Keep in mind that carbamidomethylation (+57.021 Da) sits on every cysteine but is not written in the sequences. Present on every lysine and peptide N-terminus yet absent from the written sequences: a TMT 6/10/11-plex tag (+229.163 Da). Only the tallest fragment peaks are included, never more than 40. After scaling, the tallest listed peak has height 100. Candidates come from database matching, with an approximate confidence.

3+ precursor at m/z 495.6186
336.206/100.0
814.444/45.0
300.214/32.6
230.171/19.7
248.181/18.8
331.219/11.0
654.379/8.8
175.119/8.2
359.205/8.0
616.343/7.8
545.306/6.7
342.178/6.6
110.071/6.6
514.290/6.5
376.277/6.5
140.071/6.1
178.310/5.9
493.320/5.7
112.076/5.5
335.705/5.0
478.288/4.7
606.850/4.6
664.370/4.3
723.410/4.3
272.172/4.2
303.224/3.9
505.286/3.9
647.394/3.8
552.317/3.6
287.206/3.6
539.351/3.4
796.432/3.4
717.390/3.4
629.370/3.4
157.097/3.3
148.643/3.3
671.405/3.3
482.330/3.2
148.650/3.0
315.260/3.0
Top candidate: RLGDPTASVPSR
Posterior probability: 0.99
Runners-up: none in contention
Elemental formula: C60[13C]4H110N19[15N]O20 | Protein: Glycerol-3-phosphate dehydrogenase SDP6, mitochondrial (SDP6, Q9SS48) | Measured neutral mass: 1483.834 Da | Order not shown by the fragments: R1-D4, P10-S11
Fragment matches: y1 at 175.119, cleaved tag at 230.171, b4 2+ at 336.206, y3-NH3 at 342.178, y3 at 359.205, b2-NH3 at 482.330, b8-H2O 2+ at 505.286, b8 2+ at 514.290, b3-NH3 at 539.351, y5 at 545.306, y6 at 616.343, b4-NH3 at 654.379, b4 at 671.405, y7 at 717.390, y8-H2O at 796.432, y8 at 814.444

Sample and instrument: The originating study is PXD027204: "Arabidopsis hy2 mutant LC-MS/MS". Species of origin: Arabidopsis thaliana. Conditions of this sample: strain: Col-4; material: seedlings; genotype: wild type; medium: half-strength Murashige and Skoog, 1% sucrose, agar; fraction: 5. Proteolytic enzyme: trypsin. Spectra were recorded on Orbitrap Fusion Lumos using HCD fragmentation.